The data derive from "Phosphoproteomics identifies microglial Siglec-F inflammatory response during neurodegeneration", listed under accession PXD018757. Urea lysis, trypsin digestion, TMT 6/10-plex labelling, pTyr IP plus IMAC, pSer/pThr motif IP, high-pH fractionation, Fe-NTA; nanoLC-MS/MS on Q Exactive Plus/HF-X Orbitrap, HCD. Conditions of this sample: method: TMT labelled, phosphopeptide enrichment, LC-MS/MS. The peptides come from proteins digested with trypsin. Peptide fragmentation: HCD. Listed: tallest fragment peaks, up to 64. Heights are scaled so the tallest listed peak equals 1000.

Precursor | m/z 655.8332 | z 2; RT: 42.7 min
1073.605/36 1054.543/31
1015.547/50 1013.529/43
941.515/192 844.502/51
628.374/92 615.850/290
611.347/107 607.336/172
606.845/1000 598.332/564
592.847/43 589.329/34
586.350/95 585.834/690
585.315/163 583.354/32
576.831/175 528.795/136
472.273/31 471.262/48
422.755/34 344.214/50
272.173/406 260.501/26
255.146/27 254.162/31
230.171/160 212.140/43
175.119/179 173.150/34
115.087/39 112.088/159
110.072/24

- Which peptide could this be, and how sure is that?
  * (tmt)-NQRPFS(ph)PR (0.99)

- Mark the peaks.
  175.119 → y1
272.173 → y2
344.214 → b1
472.273 → b2
628.374 → b3
254.162 → y2-H2O
255.146 → y2-NH3
585.315 → y5-H3PO4
611.347 → b3-NH3
941.515 → b6-H3PO4
471.262 → b6-H3PO4++
606.845 → p-H3PO4++
112.088 → R-NH3 immonium
230.171 → whole tag

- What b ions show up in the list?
  b1, b2 and b3.

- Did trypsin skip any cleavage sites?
  None were missed.

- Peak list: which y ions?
  y1 and y2.

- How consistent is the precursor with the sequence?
  Calculated m/z 655.8320 implies an error of +1.8 ppm.